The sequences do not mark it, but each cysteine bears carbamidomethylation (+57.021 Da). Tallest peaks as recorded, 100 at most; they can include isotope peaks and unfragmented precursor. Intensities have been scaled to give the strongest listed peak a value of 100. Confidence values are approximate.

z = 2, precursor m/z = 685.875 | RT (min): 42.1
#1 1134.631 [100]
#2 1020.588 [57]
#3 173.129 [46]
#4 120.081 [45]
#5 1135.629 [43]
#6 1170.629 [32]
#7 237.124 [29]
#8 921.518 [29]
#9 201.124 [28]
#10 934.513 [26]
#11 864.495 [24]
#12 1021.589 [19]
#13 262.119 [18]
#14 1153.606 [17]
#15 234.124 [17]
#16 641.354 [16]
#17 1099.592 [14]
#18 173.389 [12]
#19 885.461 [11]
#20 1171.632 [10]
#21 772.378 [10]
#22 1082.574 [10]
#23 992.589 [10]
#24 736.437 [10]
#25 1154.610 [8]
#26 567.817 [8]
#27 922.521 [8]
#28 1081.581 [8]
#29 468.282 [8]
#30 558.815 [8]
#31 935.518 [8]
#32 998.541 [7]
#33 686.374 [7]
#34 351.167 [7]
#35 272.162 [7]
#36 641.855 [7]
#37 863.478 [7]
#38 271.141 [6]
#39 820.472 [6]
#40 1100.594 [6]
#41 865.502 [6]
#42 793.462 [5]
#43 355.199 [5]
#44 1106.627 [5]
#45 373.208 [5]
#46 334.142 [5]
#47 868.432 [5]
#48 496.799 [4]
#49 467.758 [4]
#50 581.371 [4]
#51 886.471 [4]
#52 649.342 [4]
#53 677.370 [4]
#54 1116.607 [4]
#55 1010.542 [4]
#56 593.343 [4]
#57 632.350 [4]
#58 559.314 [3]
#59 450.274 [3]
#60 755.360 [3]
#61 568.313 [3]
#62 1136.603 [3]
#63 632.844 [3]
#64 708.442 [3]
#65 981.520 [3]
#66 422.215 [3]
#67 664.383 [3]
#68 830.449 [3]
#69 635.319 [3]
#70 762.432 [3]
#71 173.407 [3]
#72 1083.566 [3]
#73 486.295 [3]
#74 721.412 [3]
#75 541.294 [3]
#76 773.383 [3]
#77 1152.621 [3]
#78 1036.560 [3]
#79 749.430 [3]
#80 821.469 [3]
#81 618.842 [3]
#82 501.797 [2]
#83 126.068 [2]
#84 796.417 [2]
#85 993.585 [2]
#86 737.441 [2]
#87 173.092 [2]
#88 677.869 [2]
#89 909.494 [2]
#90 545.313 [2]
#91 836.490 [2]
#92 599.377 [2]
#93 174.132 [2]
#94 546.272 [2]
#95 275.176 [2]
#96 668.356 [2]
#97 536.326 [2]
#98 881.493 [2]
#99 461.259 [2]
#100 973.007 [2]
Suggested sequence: SIATLLHGAGVNFA
P(correct): 0.99
Alternatives: none
Chemical formula: C62H99N17O18
Theoretical neutral mass: 1369.7354 Da
Matched intensity: 83%
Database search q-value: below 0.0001
Protein: Anaerobic glycerol-3-phosphate dehydrogenase subunit C (glpC1, A0A0D8FV79)
Location: 445-458
Observed mass: 1369.735 Da
Peak identities: 120.081 imm. F; 173.092 AT internal; 173.129 a2; 174.132 a2 isotope; 201.124 b2; 234.124 NF-CO internal; 237.124 y2; 262.119 NF internal; 271.141 GVN internal; 272.162 b3; 334.142 y3-NH3; 351.167 y3; 355.199 b4-H2O; 373.208 b4; 461.259 b10 2+; 468.282 b5-H2O; 486.295 b5; 501.797 b11-H2O 2+; 541.294 y11-H2O 2+; 558.815 b12-H2O 2+; 559.314 b12-H2O 2+ isotope; 567.817 b12 2+; 581.371 b6-H2O; 599.377 b6; 632.350 b13-H2O 2+; 635.319 y7; 641.354 b13 2+; 641.855 b13 2+ isotope; 677.370 prec-NH3 2+; 677.869 prec-NH3 2+ isotope; 708.442 a7; 736.437 b7; 737.441 b7 isotope; 772.378 y8; 773.383 y8 isotope; 793.462 b8; 864.495 b9; 865.502 b9 isotope; 868.432 y9-NH3; 885.461 y9; 886.471 y9 isotope; 921.518 b10; 922.521 b10 isotope; 981.520 y10-NH3; 992.589 a11; 993.585 a11 isotope; 998.541 y10; 1020.588 b11; 1021.589 b11 isotope; 1081.581 y11-H2O; 1082.574 y11-NH3; 1099.592 y11; 1100.594 y11 isotope; 1116.607 b12-H2O; 1134.631 b12; 1135.629 b12 isotope; 1152.621 y12-H2O; 1153.606 y12-NH3; 1154.610 y12-NH3 isotope; 1170.629 y12; 1171.632 y12 isotope

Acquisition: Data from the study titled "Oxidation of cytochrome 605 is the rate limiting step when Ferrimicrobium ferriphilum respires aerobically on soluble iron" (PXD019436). The sample derives from Ferrimicrobium acidiphilum DSM 19497. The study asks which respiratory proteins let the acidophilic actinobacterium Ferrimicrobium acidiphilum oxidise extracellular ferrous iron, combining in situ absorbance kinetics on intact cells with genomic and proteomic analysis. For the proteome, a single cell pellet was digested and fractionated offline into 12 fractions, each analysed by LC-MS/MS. The protease used was trypsin. MS/MS on Orbitrap Fusion, fragmentation by HCD.